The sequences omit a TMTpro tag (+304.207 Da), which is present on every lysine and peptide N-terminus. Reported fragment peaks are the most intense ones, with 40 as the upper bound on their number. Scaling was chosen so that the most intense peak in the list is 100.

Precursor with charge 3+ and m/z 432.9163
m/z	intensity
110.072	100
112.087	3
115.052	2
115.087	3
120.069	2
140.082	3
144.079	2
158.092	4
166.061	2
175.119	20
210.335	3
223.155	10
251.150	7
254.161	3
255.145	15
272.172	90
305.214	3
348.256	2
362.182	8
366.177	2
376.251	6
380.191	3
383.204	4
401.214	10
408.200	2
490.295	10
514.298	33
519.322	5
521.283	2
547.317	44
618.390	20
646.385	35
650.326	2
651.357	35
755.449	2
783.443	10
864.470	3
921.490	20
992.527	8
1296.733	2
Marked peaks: y_1+ at 175.119, y_2+ at 272.172, y_3+ at 401.214, y_4+ at 514.298, y_5+ at 651.357, y_8+ at 864.470, y_9+ at 921.490, b_1+ at 376.251, b_3+ at 490.295, b_4+ at 547.317, b_5+ at 646.385, b_6+ at 783.443, y_1-NH3+ at 158.092, y_2-H2O+ at 254.161, y_2-NH3+ at 255.145, y_3-H2O+ at 383.204, a_1+ at 348.256, a_4+ at 519.322, a_5+ at 618.390, a_6+ at 755.449, precursor+ at 1296.733, internal-HI-CO at 223.155, internal-HI at 251.150, internal-HIE-H2O at 362.182, internal-HIE at 380.191, imm H at 110.072, imm R-NH3 at 112.087, whole tag at 305.214
Candidate peptides: {"AGGGVHIEPR": "near certain"}
Mods: only the fixed ones
Chemical formula: C50[13C]7H94N16[15N]2O16
Intensity explained: 94%
Organism: Homo sapiens
Precursor neutral mass: 1295.727 Da
Cleavage: one end was not made by the enzyme
Order not shown by the fragments: none

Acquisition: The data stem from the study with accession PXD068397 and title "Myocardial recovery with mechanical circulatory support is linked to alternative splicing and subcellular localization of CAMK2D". Source species: Homo sapiens. Peptides were generated by digestion with trypsin. Instrument for these spectra: Q Exactive HF-X. The software merged each recognised isotope cluster into one peak at charge 1.